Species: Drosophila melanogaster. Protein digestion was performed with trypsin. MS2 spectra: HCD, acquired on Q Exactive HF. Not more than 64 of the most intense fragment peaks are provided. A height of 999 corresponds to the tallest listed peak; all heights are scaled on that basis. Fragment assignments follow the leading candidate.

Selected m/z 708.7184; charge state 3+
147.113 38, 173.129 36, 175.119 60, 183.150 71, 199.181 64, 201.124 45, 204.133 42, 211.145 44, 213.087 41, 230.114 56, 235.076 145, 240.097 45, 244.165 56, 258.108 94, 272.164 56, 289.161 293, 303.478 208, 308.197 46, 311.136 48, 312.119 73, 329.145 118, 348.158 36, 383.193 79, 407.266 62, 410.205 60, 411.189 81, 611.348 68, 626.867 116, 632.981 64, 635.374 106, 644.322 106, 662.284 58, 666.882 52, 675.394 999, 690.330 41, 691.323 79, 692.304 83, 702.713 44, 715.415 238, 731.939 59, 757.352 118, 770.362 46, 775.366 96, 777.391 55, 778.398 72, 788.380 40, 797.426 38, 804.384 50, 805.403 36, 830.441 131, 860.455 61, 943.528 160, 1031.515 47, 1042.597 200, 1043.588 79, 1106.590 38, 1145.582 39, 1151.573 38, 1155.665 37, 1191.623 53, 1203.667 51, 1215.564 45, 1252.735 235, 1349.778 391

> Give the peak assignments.
147.113: y1, 715.415: y6, 830.441: y7, 943.528: y8, 1042.597: y9, 1155.665: y10, 1252.735: y11, 626.867: y11^2, 1349.778: y12, 675.394: y12^2, 731.939: y13^2, 258.108: b2, 329.145: b3, 662.284: b6, 775.366: b7, 666.882: y12-17^2, 240.097: b2-18, 311.136: b3-18, 312.119: b3-17, 410.205: b4-18, 411.189: b4-17, 757.352: b7-18, 230.114: a2, 702.713: prec-18^3, 183.150: IP-28 internal, 211.145: IP internal, 235.076: SM[Oxidation] internal, 308.197: IPP internal, 348.158: SM[Oxidation]I internal, 407.266: PPIV internal, 635.374: PPIVLD internal

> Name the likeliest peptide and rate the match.
QEAVSM[Oxidation]IPPIVLDVRPTDK, probability 0.99

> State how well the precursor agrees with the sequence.
m/z calculated: 708.7172. Resulting error: +1.8 ppm.

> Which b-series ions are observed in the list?
b2, b3, b6 and b7.

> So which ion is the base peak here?
The ion at m/z 675.394 is y12^2, corresponding to the last 12 residues (PPIVLDVRPTDK), charge 2+.

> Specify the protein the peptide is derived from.
tRNA (cytosine(34)-C(5))-methyltransferase (Nsun2, Q9W4M9), residues 161 to 179.